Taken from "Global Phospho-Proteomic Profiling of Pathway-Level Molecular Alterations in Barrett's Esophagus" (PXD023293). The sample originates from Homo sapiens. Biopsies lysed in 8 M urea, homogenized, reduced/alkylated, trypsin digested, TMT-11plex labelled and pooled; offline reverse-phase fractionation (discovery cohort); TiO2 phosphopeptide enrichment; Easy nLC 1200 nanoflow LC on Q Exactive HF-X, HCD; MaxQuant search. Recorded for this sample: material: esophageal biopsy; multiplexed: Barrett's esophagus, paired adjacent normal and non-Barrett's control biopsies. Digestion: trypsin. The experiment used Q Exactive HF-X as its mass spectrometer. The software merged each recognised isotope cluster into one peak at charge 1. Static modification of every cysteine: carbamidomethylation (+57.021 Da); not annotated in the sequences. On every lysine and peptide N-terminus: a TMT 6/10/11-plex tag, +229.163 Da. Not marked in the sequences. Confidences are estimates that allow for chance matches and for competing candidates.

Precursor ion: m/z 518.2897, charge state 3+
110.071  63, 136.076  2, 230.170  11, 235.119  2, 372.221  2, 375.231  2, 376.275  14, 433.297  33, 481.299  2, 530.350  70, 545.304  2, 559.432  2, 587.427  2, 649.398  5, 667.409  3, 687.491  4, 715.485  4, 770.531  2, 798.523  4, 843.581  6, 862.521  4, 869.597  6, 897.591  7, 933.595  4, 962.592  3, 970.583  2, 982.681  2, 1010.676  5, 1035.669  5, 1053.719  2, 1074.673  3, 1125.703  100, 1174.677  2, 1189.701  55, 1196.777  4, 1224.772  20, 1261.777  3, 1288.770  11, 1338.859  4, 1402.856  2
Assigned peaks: y5 at 545.304, tag ion at 230.170
Possible sequences:
  FSTASAITPSVSR, 0.60
Neutral mass: 1551.847 Da